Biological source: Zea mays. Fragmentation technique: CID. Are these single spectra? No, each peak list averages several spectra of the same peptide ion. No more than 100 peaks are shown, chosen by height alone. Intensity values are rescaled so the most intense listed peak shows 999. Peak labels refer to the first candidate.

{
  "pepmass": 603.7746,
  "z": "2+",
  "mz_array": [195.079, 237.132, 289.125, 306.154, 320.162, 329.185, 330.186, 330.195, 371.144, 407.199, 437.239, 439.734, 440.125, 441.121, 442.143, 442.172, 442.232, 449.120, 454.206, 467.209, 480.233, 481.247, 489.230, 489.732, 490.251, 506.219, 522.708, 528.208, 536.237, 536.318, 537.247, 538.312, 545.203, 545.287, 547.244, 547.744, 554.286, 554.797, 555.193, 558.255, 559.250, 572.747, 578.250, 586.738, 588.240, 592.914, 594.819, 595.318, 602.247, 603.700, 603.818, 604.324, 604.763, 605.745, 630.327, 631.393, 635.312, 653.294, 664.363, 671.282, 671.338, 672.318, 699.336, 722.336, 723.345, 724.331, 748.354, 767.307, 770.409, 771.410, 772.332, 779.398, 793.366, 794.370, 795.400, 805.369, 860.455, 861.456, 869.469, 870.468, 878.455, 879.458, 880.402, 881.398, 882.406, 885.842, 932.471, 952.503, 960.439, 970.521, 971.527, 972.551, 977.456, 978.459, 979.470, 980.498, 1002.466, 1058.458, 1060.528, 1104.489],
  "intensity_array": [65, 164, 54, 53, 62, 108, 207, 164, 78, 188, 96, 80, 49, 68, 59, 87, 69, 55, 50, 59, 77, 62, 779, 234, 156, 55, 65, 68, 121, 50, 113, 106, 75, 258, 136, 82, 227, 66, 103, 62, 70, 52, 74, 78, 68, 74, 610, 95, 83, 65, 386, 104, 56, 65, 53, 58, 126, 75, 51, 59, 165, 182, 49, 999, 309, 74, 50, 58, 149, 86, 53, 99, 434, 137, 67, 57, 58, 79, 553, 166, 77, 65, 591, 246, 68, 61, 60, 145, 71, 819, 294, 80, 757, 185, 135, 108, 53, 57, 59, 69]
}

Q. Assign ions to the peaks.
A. 306.154 = y2 +MR, 407.199 = y3 +T, 536.237 = y4 +E, 635.312 = y5 +V, 722.336 = y6 +S, 793.366 = y7 +A, 880.402 = y8 +S, 977.456 = y9 +P, 489.230 = y9²⁺, 671.282 = b7, 289.125 = y2-NH3, 960.439 = y9-NH3, 480.233 = y9-H2O²⁺, 555.193 = b6-NH3, 371.144 = int(DPSA), 489.732 = y9²⁺ iso1, 723.345 = y6 iso1, 794.370 = y7 iso1, 881.398 = y8 iso1, 882.406 = y8 iso2, 978.459 = y9 iso1, 979.470 = y9 iso2

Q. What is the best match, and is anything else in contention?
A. {"NDPSASVETMR": "99%"}

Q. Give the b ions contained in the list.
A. b7.

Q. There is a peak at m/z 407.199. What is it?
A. At m/z 407.199 the ion is y3, which denotes the last 3 residues (TMR), charge 1+.

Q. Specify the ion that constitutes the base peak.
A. The peak at m/z 722.336 is assigned to y6, which represents the last 6 residues (SVETMR), charge 1+.